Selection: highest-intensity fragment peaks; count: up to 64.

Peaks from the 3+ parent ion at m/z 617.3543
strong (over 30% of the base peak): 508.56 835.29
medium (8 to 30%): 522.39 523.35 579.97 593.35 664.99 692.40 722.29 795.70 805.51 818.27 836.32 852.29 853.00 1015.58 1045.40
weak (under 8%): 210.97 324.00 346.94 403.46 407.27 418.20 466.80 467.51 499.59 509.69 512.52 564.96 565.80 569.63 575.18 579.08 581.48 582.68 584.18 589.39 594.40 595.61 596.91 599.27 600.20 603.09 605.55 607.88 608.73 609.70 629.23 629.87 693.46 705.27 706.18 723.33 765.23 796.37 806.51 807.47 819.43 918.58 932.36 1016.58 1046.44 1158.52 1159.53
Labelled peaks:
346.94	y6(2+)
403.46	y7(2+)
466.80	b8(2+)
508.56	y9(2+)
522.39	y4
523.35	b9(2+)
575.18	b5
579.97	b10(2+)
593.35	y5
594.40	y5 M+1
664.99	b12(2+)
692.40	y6
693.46	y6 M+1
705.27	b6-NH3
706.18	b6-NH3 M+1
722.29	b6
723.33	b6 M+1
795.70	y14(2+)
805.51	y7
806.51	y7 M+1
835.29	b7
836.32	b7 M+1
852.29	y15(2+) or b15(2+)
918.58	y8
932.36	b8
1015.58	y9
1016.58	y9 M+1
1158.52	b10
1159.53	b10 M+1
Proposed peptides: {"FIANEFIPIIVADFLK": "99%"}
Modifications: none; Monoisotopic mass: 1849.0390 Da; Explained intensity: 75%; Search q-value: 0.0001; Neutral mass: 1849.041 Da; Order taken from the database: F1-I2, A3-E5, D13-K16

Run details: Species listed for the study: Bathymodiolus thermophilus and Bathymodiolus azoricus. Sample details: material: gill tissue. The digestion used trypsin. Expect fragment mass errors of up to 0.5 m/z.